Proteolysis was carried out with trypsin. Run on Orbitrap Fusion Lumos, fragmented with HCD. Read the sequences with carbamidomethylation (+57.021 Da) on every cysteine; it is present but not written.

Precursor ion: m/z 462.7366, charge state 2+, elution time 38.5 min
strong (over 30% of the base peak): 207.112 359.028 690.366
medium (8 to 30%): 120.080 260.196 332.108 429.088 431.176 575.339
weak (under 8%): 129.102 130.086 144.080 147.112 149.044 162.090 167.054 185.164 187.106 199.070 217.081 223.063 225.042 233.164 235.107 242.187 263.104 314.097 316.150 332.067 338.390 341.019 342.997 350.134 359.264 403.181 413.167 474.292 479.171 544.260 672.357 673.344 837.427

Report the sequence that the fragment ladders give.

Precursor m/z 462.7366 at 2+ works out to 923.459 Da neutral mass.

Beginning at water plus a proton (19.018), read the y ions from the C-terminus:
y1 147.112: +128.094 = K
y2 260.196: +113.084 = L/I
y3 359.264: +99.068 = V
y4 474.292: +115.028 = D
y5 575.339: +101.047 = T
y6 690.366: +115.027 = D
y7 837.427: +147.061 = F
From the last y ion to the intact peptide (MH+): 87.04 = S

The b series goes from the N-terminus, and its starting value is a proton (1.007):
b2 235.107: +234.100 = possibly A + Y, or F + S, or H + P
b3 350.134: +115.027 = D

The peptide comes out as SFDTDVLK, calculated mass 923.460 Da. Telling L from I takes more than these masses.

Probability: 99%
Peak labels:
- a2, 207.112
- y6, 690.366
- internal DTD, 332.108
- y2, 260.196
- internal DTDV, 431.176
- Imm-F, 120.080
- y5, 575.339
- internal DTD-H2O, 314.097
- b2, 235.107
- y1, 147.112
- y3, 359.264
- internal TDV, 316.150
- y1-H2O, 129.102
- y6-H2O, 672.357
- y4, 474.292
- y6-NH3, 673.344
- internal DT, 217.081
- y7, 837.427
- internal DT-H2O, 199.070
- y1-NH3, 130.086
- internal FD, 263.104
- y2-H2O, 242.187
- b3, 350.134